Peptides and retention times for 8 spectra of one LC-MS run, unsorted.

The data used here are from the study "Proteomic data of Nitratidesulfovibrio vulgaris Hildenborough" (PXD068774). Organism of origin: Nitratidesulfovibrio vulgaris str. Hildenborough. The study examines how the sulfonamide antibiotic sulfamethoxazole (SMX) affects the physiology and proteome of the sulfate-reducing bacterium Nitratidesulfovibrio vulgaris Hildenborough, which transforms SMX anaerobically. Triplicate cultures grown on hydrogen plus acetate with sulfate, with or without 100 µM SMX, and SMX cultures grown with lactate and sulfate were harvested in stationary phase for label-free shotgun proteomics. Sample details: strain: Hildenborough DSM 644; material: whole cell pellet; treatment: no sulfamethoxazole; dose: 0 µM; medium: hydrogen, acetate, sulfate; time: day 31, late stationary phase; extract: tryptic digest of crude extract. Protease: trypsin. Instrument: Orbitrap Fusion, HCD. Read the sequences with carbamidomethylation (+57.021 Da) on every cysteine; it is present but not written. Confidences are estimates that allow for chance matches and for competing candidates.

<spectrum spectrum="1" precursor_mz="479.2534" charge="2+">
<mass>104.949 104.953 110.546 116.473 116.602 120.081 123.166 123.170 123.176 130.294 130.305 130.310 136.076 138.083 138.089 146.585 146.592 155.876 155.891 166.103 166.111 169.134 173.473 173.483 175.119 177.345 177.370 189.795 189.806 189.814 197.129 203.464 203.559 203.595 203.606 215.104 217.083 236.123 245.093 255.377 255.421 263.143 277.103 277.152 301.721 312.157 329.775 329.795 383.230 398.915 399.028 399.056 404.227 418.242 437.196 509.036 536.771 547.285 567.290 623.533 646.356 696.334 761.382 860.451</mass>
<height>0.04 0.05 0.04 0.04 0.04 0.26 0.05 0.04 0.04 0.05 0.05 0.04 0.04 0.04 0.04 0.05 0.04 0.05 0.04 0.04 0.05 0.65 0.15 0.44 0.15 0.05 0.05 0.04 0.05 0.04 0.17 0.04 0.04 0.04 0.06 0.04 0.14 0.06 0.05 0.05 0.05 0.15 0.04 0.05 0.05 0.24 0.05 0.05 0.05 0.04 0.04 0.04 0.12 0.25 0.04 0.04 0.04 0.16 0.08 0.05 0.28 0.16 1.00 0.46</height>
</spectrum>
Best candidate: PVDVEGSVR
Assignment confidence: secure, 99%
Marked peaks: y1 (175.119), y4 (418.242), y5 (547.285), y6 (646.356), y7 (761.382), y8 (860.451), b2 (197.129), b3 (312.157), a2 (169.134), VD internal (215.104)
Recorded at 22.8 min

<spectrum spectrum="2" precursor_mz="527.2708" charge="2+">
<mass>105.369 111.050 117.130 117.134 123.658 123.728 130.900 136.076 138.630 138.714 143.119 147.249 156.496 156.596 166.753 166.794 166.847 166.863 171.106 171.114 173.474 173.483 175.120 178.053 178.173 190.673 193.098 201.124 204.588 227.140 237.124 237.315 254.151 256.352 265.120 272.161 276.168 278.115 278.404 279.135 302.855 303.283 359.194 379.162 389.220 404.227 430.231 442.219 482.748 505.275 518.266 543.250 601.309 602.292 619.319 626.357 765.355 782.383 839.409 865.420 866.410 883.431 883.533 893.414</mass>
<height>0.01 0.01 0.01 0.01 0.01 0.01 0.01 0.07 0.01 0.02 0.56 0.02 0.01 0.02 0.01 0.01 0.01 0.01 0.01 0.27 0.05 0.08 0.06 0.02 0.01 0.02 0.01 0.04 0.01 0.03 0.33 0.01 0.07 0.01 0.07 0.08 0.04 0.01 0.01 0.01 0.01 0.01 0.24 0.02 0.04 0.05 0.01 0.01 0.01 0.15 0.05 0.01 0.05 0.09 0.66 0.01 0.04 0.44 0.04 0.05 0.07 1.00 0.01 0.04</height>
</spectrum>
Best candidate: AVTYNTQTR
Assignment confidence: secure, 99%
Marked peaks: y1 (175.120), y2 (276.168), y3 (404.227), y4 (505.275), y5 (619.319), y6 (782.383), y7 (883.431), y7 2+ (442.219), b2 (171.114), b3 (272.161), y5-H2O (601.309), y5-NH3 (602.292), y6-NH3 (765.355), y7-H2O (865.420), y7-NH3 (866.410), y8-H2O 2+ (482.748), b3-H2O (254.151), a2 (143.119), p-H2O 2+ (518.266), VT internal (201.124), TY-CO internal (237.124), TY internal (265.120), YN internal (278.115), TYN internal (379.162), Y immonium (136.076)
Recorded at 14.3 min

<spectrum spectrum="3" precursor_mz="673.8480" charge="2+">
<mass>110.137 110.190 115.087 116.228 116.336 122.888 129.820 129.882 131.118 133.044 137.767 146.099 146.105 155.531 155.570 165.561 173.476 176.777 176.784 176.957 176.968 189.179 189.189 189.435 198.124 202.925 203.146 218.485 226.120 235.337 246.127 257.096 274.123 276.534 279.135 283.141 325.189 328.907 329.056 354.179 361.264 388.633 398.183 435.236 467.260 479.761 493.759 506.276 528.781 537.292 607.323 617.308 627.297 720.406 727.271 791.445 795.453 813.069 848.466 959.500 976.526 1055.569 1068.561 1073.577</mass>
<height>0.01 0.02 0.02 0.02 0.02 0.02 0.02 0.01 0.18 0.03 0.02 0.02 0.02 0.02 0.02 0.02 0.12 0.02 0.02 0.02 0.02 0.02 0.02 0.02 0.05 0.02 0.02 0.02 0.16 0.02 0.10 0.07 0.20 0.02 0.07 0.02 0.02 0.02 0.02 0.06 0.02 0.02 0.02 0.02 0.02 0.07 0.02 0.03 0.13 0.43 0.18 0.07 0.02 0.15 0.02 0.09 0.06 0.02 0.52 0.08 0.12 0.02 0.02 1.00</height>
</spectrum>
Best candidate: ICPQGAITARPY
Assignment confidence: secure, 99%
Marked peaks: y2 (279.135), y3 (435.236), y4 (506.276), y5 (607.323), y6 (720.406), y7 (791.445), y8 (848.466), y9 (976.526), y10 (1073.577), y10 2+ (537.292), y11 2+ (617.308), b2 (274.123), b6 (627.297), b10 (1068.561), y9-NH3 (959.500), y9-H2O 2+ (479.761), y10-H2O (1055.569), y10-NH3 2+ (528.781), a2 (246.127), PQ-CO internal (198.124), PQ internal (226.120), PQG internal (283.141), PQGA internal (354.179), PQGAI internal (467.260), C(cam) immonium (133.044)
Recorded at 46.2 min

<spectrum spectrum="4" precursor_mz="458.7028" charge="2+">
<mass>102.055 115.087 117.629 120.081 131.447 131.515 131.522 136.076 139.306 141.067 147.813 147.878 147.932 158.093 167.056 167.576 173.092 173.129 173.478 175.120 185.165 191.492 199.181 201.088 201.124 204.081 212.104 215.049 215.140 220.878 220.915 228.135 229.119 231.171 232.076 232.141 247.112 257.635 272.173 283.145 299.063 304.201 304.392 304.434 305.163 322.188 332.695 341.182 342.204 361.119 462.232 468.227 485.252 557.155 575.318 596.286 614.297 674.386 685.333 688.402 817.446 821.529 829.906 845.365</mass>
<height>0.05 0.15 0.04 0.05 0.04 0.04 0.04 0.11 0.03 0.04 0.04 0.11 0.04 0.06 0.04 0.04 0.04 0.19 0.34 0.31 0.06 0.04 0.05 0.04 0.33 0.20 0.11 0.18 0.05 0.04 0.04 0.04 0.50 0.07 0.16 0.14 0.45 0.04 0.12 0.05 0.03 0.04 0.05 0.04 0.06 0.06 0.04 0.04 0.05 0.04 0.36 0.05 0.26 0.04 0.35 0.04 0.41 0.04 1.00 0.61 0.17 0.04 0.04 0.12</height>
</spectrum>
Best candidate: ACAEYFR
Assignment confidence: secure, 99%
Marked peaks: y1 (175.120), y2 (322.188), y3 (485.252), y4 (614.297), y5 (685.333), y6 (845.365), b2 (232.076), y1-NH3 (158.093), y2-NH3 (305.163), y3-NH3 (468.227), y4-H2O (596.286), a2 (204.081), CAE internal (361.119), E immonium (102.055), F immonium (120.081), Y immonium (136.076)
Recorded at 29.8 min

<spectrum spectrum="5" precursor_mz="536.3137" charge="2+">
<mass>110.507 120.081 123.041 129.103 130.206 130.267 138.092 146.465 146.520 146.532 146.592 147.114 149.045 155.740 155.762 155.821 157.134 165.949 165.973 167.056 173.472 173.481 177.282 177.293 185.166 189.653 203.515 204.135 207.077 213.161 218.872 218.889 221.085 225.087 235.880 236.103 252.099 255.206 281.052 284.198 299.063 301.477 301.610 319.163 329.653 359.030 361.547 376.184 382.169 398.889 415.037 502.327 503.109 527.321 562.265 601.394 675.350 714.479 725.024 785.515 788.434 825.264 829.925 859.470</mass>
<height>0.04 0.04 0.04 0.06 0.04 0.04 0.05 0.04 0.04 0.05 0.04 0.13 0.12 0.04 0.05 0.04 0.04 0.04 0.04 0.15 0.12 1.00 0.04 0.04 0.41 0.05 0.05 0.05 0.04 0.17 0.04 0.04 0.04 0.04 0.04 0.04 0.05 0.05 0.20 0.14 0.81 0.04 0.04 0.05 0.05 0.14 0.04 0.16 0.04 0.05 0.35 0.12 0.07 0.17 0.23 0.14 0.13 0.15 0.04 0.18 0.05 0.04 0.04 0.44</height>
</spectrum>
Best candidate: VIALIWGN[+0.9840]GK
Assignment confidence: secure, 99%
Marked peaks: y1 (147.114), y2 (204.135), y3 (319.163), y4 (376.184), y5 (562.265), y6 (675.350), y7 (788.434), y8 (859.470), b2 (213.161), b3 (284.198), y1-H2O (129.103), a2 (185.166)
Recorded at 77.8 min

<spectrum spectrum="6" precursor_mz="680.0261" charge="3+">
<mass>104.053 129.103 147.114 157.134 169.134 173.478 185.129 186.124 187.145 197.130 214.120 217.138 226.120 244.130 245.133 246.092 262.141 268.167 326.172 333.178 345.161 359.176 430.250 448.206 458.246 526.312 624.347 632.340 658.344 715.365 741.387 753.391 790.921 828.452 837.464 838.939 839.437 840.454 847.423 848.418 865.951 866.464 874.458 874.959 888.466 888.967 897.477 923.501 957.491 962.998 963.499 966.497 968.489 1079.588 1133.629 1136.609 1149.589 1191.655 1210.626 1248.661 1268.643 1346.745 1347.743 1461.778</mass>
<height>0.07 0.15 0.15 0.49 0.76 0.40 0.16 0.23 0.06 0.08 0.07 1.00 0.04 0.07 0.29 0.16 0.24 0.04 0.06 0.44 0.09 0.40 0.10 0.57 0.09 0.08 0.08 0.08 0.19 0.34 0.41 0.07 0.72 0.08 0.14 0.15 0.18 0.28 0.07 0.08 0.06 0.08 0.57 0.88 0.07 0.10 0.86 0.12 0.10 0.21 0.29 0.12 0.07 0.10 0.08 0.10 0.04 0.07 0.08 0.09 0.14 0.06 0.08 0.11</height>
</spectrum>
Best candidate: IMNVVGRPVDELGPIN[+0.9840]ADK
Assignment confidence: secure, 99%
Marked peaks: y1 (147.114), y2 (262.141), y3 (333.178), y4 (448.206), y6 (658.344), y7 (715.365), y8 (828.452), y9 (957.491), y12 (1268.643), y14 2+ (741.387), y15 2+ (790.921), y16 2+ (840.454), y17 2+ (897.477), y18 2+ (962.998), b2 (245.133), b3 (359.176), b4 (458.246), b11 (1210.626), b17 2+ (888.967), y1-H2O (129.103), y2-H2O (244.130), y17-H2O 2+ (888.466), a2 (217.138), a4 (430.250), PV-CO internal (169.134), NV-CO internal (186.124), PV internal (197.130), NV internal (214.120), MN internal (246.092), LGP internal (268.167), PIN[+0.9840] internal (326.172), MNV internal (345.161), M immonium (104.053), y18 2+ isotope (963.499)
Recorded at 93.7 min

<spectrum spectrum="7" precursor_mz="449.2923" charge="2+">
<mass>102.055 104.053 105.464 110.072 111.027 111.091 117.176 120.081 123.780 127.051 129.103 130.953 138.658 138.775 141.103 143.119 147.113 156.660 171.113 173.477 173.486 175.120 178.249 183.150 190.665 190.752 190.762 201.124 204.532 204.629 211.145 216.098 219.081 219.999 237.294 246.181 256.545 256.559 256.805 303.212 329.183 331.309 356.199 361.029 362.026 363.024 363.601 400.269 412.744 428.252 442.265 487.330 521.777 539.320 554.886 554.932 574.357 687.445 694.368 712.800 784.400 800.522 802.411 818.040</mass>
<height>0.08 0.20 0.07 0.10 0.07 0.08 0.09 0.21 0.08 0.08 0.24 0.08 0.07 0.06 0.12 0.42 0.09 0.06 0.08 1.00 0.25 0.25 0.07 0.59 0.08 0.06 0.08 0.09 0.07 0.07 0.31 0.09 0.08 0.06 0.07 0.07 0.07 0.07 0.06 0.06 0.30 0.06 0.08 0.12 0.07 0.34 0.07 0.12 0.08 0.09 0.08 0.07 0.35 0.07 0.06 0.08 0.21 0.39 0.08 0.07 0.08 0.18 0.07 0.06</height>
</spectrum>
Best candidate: PLISGALVK
Assignment confidence: secure, 99%
Marked peaks: y1 (147.113), y2 (246.181), y5 (487.330), y6 (574.357), y7 (687.445), y8 (800.522), b2 (211.145), b6 (539.320), y1-H2O (129.103), a2 (183.150), SGA internal (216.098), ISGA internal (329.183)
Recorded at 60.1 min

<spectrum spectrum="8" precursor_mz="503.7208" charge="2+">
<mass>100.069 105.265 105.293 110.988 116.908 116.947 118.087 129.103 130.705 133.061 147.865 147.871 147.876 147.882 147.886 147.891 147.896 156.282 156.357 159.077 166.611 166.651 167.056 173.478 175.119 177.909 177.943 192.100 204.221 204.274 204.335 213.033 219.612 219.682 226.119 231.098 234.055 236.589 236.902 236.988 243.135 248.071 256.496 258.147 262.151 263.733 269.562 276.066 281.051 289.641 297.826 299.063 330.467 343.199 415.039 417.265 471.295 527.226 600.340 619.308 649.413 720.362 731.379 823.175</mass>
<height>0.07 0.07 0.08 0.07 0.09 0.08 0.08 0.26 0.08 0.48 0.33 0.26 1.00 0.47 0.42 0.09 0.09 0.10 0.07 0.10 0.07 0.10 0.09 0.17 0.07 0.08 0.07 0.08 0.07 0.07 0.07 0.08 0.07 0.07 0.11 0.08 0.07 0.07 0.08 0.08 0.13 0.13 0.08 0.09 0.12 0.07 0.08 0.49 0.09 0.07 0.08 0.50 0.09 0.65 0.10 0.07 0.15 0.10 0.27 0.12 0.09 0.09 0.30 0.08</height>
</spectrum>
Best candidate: DCMEKPGAV
Assignment confidence: secure, 99%
Marked peaks: y1 (118.087), y4 (343.199), y5 (471.295), y6 (600.340), y7 (731.379), b2 (276.066), a2 (248.071), PGA internal (226.119)
Recorded at 24.1 min